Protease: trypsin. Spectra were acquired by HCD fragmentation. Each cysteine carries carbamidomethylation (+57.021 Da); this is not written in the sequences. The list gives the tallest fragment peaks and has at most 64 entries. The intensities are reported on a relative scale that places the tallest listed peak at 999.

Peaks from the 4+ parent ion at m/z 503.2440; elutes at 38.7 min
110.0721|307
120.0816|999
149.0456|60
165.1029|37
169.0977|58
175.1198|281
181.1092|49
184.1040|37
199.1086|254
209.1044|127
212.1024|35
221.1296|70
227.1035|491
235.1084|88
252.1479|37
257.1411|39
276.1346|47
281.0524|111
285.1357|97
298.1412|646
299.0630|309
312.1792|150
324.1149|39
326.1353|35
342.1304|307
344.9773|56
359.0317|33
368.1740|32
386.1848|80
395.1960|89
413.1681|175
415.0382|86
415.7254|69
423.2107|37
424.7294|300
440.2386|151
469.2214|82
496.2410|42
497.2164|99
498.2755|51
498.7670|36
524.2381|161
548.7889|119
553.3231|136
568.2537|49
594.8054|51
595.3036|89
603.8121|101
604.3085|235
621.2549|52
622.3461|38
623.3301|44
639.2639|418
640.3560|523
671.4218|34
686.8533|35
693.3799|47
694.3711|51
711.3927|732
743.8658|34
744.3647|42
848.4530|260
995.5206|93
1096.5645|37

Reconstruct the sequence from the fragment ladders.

From precursor m/z 503.2440 and charge 4+, the neutral mass comes to 2008.947 Da.

y series, C-terminal residue first, counted from water plus a proton (19.018):
y1 175.1198: +156.1020 = R
y2 312.1792: +137.0594 = H
y3 440.2386: +128.0594 = Q
y4 553.3231: +113.0845 = L/I
y5 640.3560: +87.0329 = S
y6 711.3927: +71.0367 = A
y7 848.4530: +137.0603 = H
y8 995.5206: +147.0676 = F
y9 1096.5645: +101.0439 = T
Mass difference, last y ion to MH+: 913.39 = a gap of unknown composition

The b series goes from the N-terminus, and its starting value is a proton (1.007):
b2 227.1035: +226.0962 = a gap (could be E + P, in either order)
b3 298.1412: +71.0377 = A
b4 395.1960: +97.0548 = P
b5 524.2381: +129.0421 = E
b6 639.2639: +115.0258 = D

Across the two ladders, b 639.2639 to the complement of y 1096.5645: 275.13 = a gap (could be F + Q, or K + M(+15.99), in either order)

So far the sequence reads {226.0962}APED{275.13}TFHASLQHR, with masses in place of the unread parts. L is written for L/I.

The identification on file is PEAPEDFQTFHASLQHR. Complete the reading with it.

Gap 226.0962 -> PE (226.095)
Gap 275.13 -> FQ (275.127)
Its calculated mass is 2008.939 Da, and the precursor gives 2008.947.

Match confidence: very high, 99%
Fragment annotation: {"110.0721": "immonium H", "120.0816": "immonium F", "169.0977": "int. AP", "175.1198": "y1", "181.1092": "int. HA-CO", "199.1086": "a2", "209.1044": "int. HA", "227.1035": "b2", "257.1411": "int. FH-CO", "276.1346": "int. FQ", "285.1357": "int. FH", "298.1412": "b3", "312.1792": "y2", "342.1304": "int. PED", "368.1740": "int. TFH-H2O", "386.1848": "int. TFH", "395.1960": "b4", "413.1681": "int. APED", "415.7254": "y7-H2O^2+", "423.2107": "y3-NH3", "424.7294": "y7^2+", "440.2386": "y3", "496.2410": "a5", "524.2381": "b5", "548.7889": "y9^2+", "553.3231": "y4", "603.8121": "y10-H2O^2+", "604.3085": "y10-NH3^2+", "621.2549": "b6-H2O", "622.3461": "y5-H2O", "623.3301": "y5-NH3", "639.2639": "b6", "640.3560": "y5", "693.3799": "y6-H2O", "694.3711": "y6-NH3", "711.3927": "y6", "743.8658": "y12^2+", "744.3647": "y12^2+ iso1", "848.4530": "y7", "995.5206": "y8", "1096.5645": "y9"}